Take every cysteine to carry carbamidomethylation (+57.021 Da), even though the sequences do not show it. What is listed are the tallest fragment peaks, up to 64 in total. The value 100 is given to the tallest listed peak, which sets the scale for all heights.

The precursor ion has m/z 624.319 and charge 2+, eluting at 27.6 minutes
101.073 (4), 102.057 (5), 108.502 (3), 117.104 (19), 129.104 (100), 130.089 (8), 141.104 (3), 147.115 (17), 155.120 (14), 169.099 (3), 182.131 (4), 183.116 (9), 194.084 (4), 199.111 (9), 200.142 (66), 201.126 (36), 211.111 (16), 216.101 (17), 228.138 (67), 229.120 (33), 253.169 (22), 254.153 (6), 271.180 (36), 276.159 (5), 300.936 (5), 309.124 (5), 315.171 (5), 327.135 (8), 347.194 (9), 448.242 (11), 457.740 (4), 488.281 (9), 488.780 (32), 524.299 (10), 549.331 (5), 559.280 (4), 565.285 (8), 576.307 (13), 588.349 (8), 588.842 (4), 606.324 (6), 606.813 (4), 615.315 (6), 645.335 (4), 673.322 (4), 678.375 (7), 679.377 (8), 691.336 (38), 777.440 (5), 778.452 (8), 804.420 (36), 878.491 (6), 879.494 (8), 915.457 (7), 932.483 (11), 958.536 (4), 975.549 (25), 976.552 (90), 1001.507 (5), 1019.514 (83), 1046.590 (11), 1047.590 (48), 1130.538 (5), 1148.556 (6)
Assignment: VQSQLDQTAEK with an M+1 precursor (fair) or VQ(deam)SQLDQTAEK (speculative)
Taxon: Carnobacterium maltaromaticum
Observed mass: 1246.623 Da (M+1 peak)
Assigned peaks (first sequence): imm Q 101.073, imm E 102.057, y1-H2O 129.104, y1-NH3 130.089, y1 147.115, a2 200.142, b2-NH3 211.111, b2 228.138, y2 276.159, b3 315.171, y3 347.194, y4 448.242, y8-H2O²⁺ 457.740, y5-NH3 559.280, y10-H2O²⁺ 565.285, y5 576.307, parent-NH3²⁺ 615.315, y6-H2O 673.322, y6 691.336, y7 804.420, y8-NH3 915.457, y8 932.483, y9-H2O 1001.507, y9 1019.514, y10-NH3 1130.538

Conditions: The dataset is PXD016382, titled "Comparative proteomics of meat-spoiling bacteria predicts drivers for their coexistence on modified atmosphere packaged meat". Sample details: material: bacterial cells; medium: meat simulation medium; time: exponential growth phase. Proteins were digested with trypsin. Fragment spectra were generated by HCD and measured on Q Exactive HF-X.